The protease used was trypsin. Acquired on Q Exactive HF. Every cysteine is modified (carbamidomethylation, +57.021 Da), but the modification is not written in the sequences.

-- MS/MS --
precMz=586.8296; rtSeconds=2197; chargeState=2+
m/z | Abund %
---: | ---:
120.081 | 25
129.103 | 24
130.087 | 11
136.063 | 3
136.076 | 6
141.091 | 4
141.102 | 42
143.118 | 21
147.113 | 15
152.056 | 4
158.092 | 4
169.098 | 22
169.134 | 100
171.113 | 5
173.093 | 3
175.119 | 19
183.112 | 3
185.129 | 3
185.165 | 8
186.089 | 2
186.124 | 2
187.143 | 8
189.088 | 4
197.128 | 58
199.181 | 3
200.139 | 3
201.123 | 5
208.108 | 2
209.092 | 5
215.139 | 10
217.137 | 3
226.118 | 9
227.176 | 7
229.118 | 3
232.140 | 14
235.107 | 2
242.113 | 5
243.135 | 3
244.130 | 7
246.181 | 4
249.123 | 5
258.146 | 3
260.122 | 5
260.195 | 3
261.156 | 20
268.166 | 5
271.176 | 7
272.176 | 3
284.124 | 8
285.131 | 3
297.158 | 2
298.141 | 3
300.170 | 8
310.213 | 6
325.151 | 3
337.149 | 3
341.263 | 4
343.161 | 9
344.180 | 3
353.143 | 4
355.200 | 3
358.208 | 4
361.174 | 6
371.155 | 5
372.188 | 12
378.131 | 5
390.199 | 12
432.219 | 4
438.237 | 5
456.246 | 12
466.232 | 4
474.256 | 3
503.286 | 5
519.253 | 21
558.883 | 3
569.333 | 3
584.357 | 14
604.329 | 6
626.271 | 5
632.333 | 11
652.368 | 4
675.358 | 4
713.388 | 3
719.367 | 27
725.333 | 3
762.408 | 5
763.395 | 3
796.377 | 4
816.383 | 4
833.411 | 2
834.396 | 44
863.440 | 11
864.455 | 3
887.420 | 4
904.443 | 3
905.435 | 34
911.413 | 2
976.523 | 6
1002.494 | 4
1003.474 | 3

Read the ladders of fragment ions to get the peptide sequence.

The precursor's neutral mass is 1171.645 Da, given m/z 586.8296 and charge 2+.

Start at 19.018 (water plus a proton) and follow the y series from the C-terminus:
y1 147.113: +128.095 = K
y2 261.156: +114.043 = N
y3 390.199: +129.043 = E
y4 503.286: +113.087 = L/I
y5 604.329: +101.043 = T
y6 675.358: +71.029 = A
y7 762.408: +87.050 = S
y8 863.440: +101.032 = T
y9 976.523: +113.083 = L/I
MH+ minus the last y ion: 196.13 = perhaps P + V (order unknown)

From a start of one proton (1.007), the b ions read from the N-terminal end:
b2 197.128: +196.121 = perhaps P + V (order unknown)
b3 310.213: +113.085 = L/I
b? 569.333: +259.120 = perhaps K + M (order unknown)

Result: (196.121 Da)LTSATLENK, incomplete where a mass is shown. Leu and Ile weigh the same, so both are written L.

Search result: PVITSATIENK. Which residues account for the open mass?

PV accounts for the 196.121 gap (calc. 196.121).
Peptide mass: 1171.645 Da (calculated).

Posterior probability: 0.99
Fragment assignments: 147.113 y1, 261.156 y2, 390.199 y3, 503.286 y4, 604.329 y5, 675.358 y6, 762.408 y7, 863.440 y8, 432.219 y8 2+, 976.523 y9, 197.128 b2, 310.213 b3, 569.333 b6, 129.103 y1-H2O, 130.087 y1-NH3, 244.130 y2-NH3, 372.188 y3-H2O, 652.368 b7-H2O, 169.134 a2, 242.113 internal TSA-H2O, 260.122 internal TSA, 344.180 internal TIE, 361.174 internal TSAT